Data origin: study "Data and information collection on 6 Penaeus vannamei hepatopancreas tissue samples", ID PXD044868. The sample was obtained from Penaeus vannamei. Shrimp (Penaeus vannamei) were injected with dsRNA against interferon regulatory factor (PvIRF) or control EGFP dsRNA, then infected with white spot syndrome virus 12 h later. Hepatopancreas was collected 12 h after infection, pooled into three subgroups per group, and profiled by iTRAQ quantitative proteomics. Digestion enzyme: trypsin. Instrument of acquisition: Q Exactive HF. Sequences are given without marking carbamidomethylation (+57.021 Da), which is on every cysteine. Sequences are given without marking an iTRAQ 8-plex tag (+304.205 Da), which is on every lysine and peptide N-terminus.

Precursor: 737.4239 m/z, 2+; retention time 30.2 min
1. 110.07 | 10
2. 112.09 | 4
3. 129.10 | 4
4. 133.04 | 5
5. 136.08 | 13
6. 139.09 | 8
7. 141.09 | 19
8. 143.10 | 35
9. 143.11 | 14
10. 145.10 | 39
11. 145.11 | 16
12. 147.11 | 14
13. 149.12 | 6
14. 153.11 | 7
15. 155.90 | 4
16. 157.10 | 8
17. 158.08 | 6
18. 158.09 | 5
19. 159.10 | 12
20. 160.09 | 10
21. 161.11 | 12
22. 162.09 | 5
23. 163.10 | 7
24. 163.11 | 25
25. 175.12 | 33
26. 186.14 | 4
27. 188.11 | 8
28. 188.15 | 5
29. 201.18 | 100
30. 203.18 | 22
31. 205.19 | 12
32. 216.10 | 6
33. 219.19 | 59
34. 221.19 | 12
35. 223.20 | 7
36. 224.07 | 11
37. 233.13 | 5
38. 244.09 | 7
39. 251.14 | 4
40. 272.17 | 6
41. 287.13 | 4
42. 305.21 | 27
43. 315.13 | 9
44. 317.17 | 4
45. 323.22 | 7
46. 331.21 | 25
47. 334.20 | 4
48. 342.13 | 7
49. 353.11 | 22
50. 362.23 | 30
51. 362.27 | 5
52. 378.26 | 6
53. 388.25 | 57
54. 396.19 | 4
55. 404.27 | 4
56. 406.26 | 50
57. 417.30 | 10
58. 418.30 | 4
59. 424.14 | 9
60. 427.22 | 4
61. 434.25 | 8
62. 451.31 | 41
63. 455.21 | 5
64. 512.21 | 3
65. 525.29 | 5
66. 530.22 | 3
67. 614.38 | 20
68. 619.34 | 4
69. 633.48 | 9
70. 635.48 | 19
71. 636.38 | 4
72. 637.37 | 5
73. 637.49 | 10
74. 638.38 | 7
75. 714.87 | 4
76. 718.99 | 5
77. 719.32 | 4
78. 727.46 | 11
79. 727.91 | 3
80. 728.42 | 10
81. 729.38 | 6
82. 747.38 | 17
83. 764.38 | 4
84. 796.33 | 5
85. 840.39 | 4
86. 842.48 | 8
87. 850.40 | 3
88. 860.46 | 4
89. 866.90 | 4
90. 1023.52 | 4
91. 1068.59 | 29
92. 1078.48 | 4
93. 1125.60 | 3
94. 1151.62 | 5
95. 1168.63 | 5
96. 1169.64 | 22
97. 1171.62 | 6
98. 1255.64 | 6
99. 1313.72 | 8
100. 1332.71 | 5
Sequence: TPEDIYK
Confidence: 0.95
Chemical formula: C53[13C]14H108N14[15N]2O20
Monoisotopic mass: 1472.8336 Da
Error: -0.3 ppm
Intensity explained: 20%
Bond coverage: 5 of 6
Protein match: 26S proteasome non-ATPase regulatory subunit 2 (C7M84_001761, A0A3R7N7T1)
Taxon: Penaeus vannamei
Precursor neutral mass: 1472.833 Da
Marked peaks: immonium Y = 136.08; cleaved tag = 305.21; a(1) = 378.26; b(1) = 406.26; y(1) = 451.31; y(2) = 614.38; y(3) = 727.46; p-18^2+ = 728.42; b(4)-18 = 729.38; b(4) = 747.38; y(4) = 842.48; b(5) = 860.46; b(6) = 1023.52; y(6) = 1068.59